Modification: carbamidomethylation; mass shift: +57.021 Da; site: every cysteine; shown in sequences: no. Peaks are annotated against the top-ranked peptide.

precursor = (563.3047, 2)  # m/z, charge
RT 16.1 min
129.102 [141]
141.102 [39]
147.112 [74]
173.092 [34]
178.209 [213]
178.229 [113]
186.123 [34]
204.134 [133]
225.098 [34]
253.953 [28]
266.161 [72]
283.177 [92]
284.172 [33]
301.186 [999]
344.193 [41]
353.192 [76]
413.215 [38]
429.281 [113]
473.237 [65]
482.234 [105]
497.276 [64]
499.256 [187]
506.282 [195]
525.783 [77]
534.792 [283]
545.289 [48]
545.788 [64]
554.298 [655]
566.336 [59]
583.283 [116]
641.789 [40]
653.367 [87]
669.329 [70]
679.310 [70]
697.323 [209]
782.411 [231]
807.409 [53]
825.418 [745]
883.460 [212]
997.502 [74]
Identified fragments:
y1	147.112
y2	204.134
y3	301.186
y4	429.281
y5	566.336
y6	653.367
y7	782.411
y8	883.460
b2	344.193
b3	473.237
b5	697.323
b6	825.418
b6²⁺	413.215
y1-H2O	129.102
y2-H2O	186.123
y3-H2O	283.177
b5-H2O	679.310
b6-H2O	807.409
a5	669.329
precursor-H2O²⁺	554.298
internal SH	225.098
internal HK	266.161
internal SHK	353.192
internal ESHK	482.234
Proposed peptide: K(gg)TESHKPGK (secure, 99%)
Explained intensity: 73%; Cleavages seen: 8 of 8; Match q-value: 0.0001; Species: Homo sapiens; Observed mass: 1124.595 Da; Stretches of unproven order: none

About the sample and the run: The sample derives from Homo sapiens. The sample: strain: HEK293T; material: cells; extract: K-ε-GG ubiquitin remnant peptide enrichment. The protease here was trypsin. Which instrument and fragmentation? Orbitrap Fusion Lumos and HCD.